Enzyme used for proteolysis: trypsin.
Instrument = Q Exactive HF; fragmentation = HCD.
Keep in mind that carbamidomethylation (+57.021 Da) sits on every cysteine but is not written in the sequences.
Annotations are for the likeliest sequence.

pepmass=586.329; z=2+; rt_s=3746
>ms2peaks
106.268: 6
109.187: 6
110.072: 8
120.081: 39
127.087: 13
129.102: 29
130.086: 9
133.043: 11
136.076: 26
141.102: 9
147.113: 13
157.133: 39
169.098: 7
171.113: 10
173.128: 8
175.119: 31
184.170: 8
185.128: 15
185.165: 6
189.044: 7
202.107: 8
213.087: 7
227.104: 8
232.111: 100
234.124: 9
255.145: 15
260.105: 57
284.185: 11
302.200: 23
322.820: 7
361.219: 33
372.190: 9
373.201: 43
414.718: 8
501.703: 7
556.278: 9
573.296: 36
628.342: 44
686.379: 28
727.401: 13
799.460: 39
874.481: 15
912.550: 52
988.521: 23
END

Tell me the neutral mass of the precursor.
In daltons, 1170.643, from (m/z − 1.00728) × 2.

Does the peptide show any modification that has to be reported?
No, nothing to report.

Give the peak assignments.
133.043 a1+; 175.119 y1+; 213.087 int(PD); 232.111 a2+; 260.105 b2+; 361.219 y3+; 556.278 y5-NH3+; 573.296 y5+; 686.379 y6+; 799.460 y7+; 912.550 y8+

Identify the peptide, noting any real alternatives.
#1 CVIILPDSVR (high)

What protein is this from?
Cystathionine beta-synthase (Cbs, B7G0B1), residues 297 to 306.